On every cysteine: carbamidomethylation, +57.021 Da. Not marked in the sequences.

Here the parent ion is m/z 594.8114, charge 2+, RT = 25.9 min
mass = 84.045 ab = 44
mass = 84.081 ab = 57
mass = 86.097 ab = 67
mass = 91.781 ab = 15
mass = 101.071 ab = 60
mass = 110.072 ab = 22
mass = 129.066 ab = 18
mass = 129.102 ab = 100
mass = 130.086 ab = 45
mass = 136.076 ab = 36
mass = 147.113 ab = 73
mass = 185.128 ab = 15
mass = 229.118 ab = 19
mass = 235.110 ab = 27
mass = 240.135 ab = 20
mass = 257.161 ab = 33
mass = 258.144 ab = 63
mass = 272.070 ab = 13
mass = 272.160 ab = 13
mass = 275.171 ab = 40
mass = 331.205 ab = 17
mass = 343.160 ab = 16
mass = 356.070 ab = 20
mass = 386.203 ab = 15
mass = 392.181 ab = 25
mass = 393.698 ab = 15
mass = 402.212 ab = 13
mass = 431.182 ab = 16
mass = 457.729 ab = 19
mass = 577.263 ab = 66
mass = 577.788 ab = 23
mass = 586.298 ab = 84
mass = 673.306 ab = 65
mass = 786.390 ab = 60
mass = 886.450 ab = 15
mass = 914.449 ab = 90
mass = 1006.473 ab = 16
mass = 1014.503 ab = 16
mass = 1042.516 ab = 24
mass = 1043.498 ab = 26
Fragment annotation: 147.113 y1 +K | 275.171 y2 +Q | 431.182 b3 +NCR | 673.306 b5 +LE | 786.390 b6 +L | 393.698 b6^2+ | 914.449 b7 +Q | 457.729 b7^2+ | 1042.516 b8 +Q | 129.102 y1-H2O | 130.086 y1-NH3 | 257.161 y2-H2O | 258.144 y2-NH3 | 386.203 y3-NH3 | 886.450 a7 | 586.298 precursor-NH3^2+ | 84.045 immonium E-H2O | 84.081 immonium K-NH3 | 86.097 immonium L/I | 101.071 immonium Q
Proposed peptide: NCRLELQQK
How sure: 0.99
Modified residues: only the fixed ones
Mass error: +0.1 ppm
Matched intensity: 69%
Backbone bonds with an ion: 5 of 8
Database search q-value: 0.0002
Organism: Mus musculus
Neutral mass: 1187.608 Da
Order not fixed by the main ion series: N1-R3, L4-E5

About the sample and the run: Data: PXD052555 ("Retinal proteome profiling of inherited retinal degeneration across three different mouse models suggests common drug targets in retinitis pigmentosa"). Source species: Mus musculus. Experimental condition: material: retina; genotype: Pde6b rd10 homozygous; health: retinitis pigmentosa model; time: postnatal day 38; setting: dark rearing to postnatal day 28, then cyclic light rearing for 9 days; sex: male. Protein cleavage by trypsin. The mass spectrometer used was Q Exactive, with HCD as the fragmentation method.